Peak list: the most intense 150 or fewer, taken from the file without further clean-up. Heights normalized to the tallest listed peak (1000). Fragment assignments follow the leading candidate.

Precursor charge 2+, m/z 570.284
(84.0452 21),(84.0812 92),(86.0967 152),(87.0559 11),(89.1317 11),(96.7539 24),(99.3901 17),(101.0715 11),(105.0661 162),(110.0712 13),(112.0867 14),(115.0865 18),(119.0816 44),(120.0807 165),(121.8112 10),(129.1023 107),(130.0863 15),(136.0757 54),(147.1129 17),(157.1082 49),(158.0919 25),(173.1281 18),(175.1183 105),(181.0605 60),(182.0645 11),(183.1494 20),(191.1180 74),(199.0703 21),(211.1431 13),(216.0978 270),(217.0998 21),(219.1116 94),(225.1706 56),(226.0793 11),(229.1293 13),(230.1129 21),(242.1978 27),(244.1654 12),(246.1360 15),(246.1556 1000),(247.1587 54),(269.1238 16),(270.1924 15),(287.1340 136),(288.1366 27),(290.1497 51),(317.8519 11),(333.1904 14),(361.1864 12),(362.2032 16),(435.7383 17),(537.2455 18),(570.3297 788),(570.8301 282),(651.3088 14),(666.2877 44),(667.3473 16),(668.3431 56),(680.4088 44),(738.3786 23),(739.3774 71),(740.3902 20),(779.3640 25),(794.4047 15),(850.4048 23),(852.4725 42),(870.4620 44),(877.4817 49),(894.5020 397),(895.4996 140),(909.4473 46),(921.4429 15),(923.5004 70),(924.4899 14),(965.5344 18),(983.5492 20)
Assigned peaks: 175.1183 y1, 537.2455 y4, 666.2877 y5, 779.3640 y6, 850.4048 y7, 921.4429 y8, 219.1116 b2, 290.1497 b3, 361.1864 b4, 157.1082 y1-H2O, 158.0919 y1-NH3, 191.1180 a2, 333.1904 a4, 84.0452 E-H2O immonium, 86.0967 L/I immonium, 112.0867 R-NH3 immonium, 120.0807 F immonium
Proposed peptides:
#1 FAAAIEC(+57.02)TTR	90%
Chemical formula: C48H78N14O16S
Theoretical neutral mass: 1138.5441 Da
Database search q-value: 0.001
Source protein: MAGUK p55 subfamily member 5 (TRIADDRAFT_52734, B3RK67)
Location: 585-594
Neutral mass: 1138.553 Da
Order not fixed by the main ion series: F1-A2, C7-T9
Probable co-eluting peptide: RIPLAEVDAR (2+), giving 246.1556 y2, 270.1924 b2, 680.4088 b6, 870.4620 y8, 894.5020 b8, 965.5344 b9, 983.5492 y9

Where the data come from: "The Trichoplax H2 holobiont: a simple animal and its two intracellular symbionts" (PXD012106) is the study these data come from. Sample species: Trichoplax sp. H2. Experimental condition: material: whole animals. Digestion enzyme: trypsin. Acquisition details: instrument Q Exactive, fragmentation HCD.